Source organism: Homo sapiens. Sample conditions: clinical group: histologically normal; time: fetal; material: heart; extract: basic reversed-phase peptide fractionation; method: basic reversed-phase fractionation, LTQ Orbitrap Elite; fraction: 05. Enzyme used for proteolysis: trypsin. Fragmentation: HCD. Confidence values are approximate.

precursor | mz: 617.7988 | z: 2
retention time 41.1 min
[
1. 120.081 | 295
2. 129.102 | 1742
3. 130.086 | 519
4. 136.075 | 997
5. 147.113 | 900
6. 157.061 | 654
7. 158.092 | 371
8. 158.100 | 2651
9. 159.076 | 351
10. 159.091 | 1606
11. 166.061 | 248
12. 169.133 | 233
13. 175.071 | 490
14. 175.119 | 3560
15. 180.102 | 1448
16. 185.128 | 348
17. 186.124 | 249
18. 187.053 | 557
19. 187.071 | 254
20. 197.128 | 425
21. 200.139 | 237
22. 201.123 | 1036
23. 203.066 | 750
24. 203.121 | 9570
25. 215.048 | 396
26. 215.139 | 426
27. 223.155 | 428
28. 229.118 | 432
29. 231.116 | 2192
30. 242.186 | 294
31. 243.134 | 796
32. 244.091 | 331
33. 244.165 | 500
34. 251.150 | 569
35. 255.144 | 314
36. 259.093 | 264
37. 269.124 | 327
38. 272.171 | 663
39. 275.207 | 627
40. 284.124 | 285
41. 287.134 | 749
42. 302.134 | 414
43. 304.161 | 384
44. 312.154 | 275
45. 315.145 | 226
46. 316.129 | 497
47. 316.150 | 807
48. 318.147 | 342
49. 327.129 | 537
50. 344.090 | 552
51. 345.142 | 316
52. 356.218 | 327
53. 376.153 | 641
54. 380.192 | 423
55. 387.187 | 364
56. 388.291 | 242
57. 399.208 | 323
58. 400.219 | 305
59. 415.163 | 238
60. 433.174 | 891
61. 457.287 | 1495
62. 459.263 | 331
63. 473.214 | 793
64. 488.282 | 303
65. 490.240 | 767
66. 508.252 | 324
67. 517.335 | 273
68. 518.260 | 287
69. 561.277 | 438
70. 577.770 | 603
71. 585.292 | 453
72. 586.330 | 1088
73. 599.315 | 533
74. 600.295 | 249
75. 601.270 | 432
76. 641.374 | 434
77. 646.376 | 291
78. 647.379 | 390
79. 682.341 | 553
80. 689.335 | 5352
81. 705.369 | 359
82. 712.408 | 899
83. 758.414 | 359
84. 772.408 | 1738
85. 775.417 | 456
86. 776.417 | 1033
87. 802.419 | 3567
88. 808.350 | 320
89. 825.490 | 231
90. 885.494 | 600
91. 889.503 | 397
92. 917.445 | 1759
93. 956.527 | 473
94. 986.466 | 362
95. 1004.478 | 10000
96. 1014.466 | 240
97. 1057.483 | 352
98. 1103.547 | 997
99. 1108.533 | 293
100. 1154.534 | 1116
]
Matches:
1. MVSDIAGAWQ[Deamidated]R (near certain, 99%)
PTMs: deamidation on Q10 | Molecular formula: C53H83N15O17S | Matched intensity: 57% | Bond coverage: 9 of 10 | From protein: Alpha-actinin-2 (ACTN2, P35609) | Residues: 367-377 | Order taken from the database: A6-G7
What each peak is: y(1)-NH3 (158.092); imm W (159.091); int. SD-CO (175.071); y(1) (175.119); int. IA (185.128); int. DI-CO (201.123); int. SD (203.066); a(2) (203.121); int. DI (229.118); b(2) (231.116); int. VSD-H2O (284.124); y(2)-NH3 (287.134); int. VSD (302.134); y(2) (304.161); int. GAW (315.145); int. WQ[Deamidated] (316.129); int. SDI (316.150); b(3) (318.147); int. SDIA (387.187); b(4)-H2O (415.163); b(4) (433.174); y(3)-NH3 (473.214); y(3) (490.240); y(4) (561.277); y(5)-NH3 (601.270); y(6) (689.335); y(7) (802.419); y(8) (917.445); y(9)-H2O (986.466); y(9) (1004.478); y(10) (1103.547)